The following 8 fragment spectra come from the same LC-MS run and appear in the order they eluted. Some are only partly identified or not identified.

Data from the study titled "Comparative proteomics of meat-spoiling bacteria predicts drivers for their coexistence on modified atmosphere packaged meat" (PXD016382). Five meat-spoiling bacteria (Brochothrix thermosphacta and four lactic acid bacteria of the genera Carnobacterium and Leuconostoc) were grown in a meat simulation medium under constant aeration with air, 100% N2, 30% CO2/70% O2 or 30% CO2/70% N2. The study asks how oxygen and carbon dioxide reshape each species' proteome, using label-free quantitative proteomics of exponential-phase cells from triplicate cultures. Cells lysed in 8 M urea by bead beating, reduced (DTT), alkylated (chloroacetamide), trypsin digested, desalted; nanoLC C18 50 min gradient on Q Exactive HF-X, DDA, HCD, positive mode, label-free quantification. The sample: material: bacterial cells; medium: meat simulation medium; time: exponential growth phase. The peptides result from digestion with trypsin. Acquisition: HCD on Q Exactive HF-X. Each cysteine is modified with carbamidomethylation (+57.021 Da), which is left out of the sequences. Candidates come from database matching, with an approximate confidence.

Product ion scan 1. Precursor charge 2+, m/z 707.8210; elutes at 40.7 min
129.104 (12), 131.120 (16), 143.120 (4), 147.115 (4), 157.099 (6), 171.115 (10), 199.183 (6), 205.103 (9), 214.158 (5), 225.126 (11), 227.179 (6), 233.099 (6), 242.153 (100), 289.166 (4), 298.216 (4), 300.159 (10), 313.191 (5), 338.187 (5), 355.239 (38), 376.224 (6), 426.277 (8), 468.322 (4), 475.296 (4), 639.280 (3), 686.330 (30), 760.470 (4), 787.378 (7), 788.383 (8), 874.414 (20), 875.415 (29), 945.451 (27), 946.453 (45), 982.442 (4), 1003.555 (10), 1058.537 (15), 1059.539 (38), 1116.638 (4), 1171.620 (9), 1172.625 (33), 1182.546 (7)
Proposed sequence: TMAETELADDYR
Assignment confidence: 90%
Order not shown by the fragments: T1-M2, A3-L7, A8-D10, Y11-R12
Peak identities:
205.103 a2
233.099 b2
338.187 y2
639.280 y5
1182.546 y10
Probably co-isolated: LQIIASTPGNENR [z=2] - b2 242.153, y2 289.166, b3 355.239, b4 468.322, y6 686.330, y7 787.378, y8 874.414, y9 945.451, y10 1058.537, y11 1171.620

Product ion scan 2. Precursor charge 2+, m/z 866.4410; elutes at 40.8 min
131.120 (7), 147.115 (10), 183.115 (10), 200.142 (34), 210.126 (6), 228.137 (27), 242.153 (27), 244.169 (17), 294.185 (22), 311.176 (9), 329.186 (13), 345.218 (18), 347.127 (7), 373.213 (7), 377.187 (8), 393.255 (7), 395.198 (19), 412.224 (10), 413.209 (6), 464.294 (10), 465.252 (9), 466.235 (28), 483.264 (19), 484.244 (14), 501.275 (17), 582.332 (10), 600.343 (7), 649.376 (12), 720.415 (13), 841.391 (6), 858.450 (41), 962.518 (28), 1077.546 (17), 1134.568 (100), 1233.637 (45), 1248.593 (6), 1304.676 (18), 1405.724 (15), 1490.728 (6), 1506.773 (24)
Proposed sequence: LQLEEEM[+15.9949]QQEITPK
Assignment confidence: 90%
Order not shown by the fragments: L1-Q2, L3-E4, E5-I11
Peak identities:
147.115 y1
242.153 b2
244.169 y2
345.218 y3
1248.593 y10
1490.728 y12

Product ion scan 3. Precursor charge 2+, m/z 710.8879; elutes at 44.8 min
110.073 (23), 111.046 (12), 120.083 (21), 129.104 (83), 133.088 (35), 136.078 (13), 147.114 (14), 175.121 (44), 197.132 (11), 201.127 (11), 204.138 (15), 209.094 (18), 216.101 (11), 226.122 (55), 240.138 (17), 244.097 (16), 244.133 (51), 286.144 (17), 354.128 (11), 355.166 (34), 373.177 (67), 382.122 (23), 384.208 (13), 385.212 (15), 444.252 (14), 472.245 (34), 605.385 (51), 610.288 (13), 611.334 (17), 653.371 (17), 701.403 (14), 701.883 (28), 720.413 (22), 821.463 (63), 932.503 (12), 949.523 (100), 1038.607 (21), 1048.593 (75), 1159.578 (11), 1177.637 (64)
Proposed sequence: DKEVQTDGFLIR
Assignment confidence: 99%
Order not shown by the fragments: G8-I11
Peak identities:
120.083 immonium F
175.121 y1
226.122 b2-H2O
244.133 b2
355.166 b3-H2O
373.177 b3
444.252 a4
472.245 b4
605.385 y5
653.371 y11(2+)
701.883 precursor-H2O(2+)
720.413 y6
821.463 y7
932.503 y8-NH3
949.523 y8
1048.593 y9
1177.637 y10

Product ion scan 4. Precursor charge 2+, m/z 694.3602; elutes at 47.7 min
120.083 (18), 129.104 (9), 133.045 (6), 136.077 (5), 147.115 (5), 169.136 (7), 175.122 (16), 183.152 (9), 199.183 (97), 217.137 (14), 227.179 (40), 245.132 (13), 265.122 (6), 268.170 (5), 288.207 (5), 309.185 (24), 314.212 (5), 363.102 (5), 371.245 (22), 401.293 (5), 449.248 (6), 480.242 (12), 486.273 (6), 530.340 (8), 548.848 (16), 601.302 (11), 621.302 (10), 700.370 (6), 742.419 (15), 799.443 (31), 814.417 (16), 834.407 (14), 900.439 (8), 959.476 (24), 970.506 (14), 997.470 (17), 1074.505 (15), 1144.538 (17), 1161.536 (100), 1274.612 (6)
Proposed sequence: IISDCGPDELLR
Assignment confidence: 99%
Order not shown by the fragments: P7-D8
Peak identities:
133.045 immonium C(cam)
175.122 y1
199.183 a2
227.179 b2
288.207 y2
314.212 b3
363.102 internal SDC
401.293 y3
480.242 y8(2+)
530.340 y4
742.419 y6
799.443 y7
959.476 y8
1074.505 y9
1161.536 y10
1274.612 y11

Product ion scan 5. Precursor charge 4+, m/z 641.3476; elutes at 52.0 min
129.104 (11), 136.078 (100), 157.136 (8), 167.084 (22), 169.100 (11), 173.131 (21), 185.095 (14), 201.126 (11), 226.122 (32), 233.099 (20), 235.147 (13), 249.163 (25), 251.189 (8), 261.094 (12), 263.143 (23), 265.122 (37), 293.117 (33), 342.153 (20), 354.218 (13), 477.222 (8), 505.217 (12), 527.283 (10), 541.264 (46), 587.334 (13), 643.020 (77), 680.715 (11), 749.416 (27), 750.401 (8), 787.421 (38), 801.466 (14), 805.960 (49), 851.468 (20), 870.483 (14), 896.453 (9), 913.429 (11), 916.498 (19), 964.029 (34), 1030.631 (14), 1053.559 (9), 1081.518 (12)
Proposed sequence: EMVYIPQKPYLFHDTLANNIR
Assignment confidence: 90%
Order not shown by the fragments: E1-M2, V3-Y4, P6-Q7, P9-F12, T15-L16, A17-R21
Peak identities:
136.078 immonium Y
226.122 internal PQ
233.099 a2
235.147 internal VY-CO
261.094 b2
263.143 internal VY
342.153 b3-H2O
354.218 internal PQK
505.217 b4-H2O
527.283 y9(2+)
587.334 y5
643.020 y16(3+)
680.715 y17(3+)
787.421 y13(2+)
801.466 y7
851.468 y14(2+)
916.498 y8
964.029 y16(2+)
1053.559 y9

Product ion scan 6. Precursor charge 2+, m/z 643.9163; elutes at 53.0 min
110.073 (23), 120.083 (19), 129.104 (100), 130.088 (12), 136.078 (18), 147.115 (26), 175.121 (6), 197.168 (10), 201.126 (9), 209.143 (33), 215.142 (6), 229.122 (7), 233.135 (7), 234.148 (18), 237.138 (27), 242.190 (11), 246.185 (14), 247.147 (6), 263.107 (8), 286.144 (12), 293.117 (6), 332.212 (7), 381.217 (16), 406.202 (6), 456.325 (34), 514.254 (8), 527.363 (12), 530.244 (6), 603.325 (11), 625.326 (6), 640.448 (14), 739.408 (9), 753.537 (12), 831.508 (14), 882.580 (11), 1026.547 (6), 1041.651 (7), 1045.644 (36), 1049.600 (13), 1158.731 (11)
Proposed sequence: KIYEILAPLVK
Assignment confidence: 99%
Order not shown by the fragments: P8-L9
Peak identities:
129.104 y1-H2O
130.088 y1-NH3
136.078 immonium Y
147.115 y1
242.190 b2
246.185 y2
406.202 internal IYE
456.325 y4
527.363 y5
640.448 y6
753.537 y7
831.508 b7
882.580 y8
1041.651 b9
1045.644 y9
1158.731 y10

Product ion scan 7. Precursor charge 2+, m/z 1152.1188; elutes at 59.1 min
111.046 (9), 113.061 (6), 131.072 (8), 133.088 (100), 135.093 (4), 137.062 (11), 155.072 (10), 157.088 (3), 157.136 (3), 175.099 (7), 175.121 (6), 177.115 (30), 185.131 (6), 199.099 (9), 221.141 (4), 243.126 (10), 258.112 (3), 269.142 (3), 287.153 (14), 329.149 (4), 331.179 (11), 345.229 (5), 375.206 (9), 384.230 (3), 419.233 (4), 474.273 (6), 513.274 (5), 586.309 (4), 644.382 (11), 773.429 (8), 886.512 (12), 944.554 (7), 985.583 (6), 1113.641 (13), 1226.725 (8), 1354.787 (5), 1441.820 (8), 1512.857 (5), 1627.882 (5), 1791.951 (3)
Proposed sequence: ALAQEYDASQIQVLEGLEAVR
Assignment confidence: 99%
Order not shown by the fragments: A1-L2, A3-Q4, G16-L17, A19-V20
Peak identities:
157.136 a2
175.121 y1
185.131 b2
329.149 internal AQE
345.229 y3
384.230 b4
474.273 y4
513.274 b5
644.382 y6
773.429 y7
886.512 y8
985.583 y9
1113.641 y10
1226.725 y11
1354.787 y12
1441.820 y13
1512.857 y14
1627.882 y15

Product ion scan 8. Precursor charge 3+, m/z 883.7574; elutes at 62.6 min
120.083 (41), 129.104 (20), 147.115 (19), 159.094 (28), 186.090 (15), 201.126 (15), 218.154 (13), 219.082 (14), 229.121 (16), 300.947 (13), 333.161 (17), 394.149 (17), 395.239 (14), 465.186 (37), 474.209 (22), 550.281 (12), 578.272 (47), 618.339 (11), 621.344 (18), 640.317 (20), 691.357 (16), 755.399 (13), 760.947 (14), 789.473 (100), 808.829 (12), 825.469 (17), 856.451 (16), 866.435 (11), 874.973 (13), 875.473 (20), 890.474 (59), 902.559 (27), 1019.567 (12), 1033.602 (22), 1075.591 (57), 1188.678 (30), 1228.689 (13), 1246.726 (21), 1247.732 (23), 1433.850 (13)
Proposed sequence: GTSDEIHM[+15.9949]ENWNWMLPGLIYAR
Assignment confidence: 60%
Close rivals: something else (prob. 40%)
Peak identities:
159.094 immonium W
395.239 y7(2+)
789.473 y7
808.829 b13(2+)
902.559 y8
1033.602 y9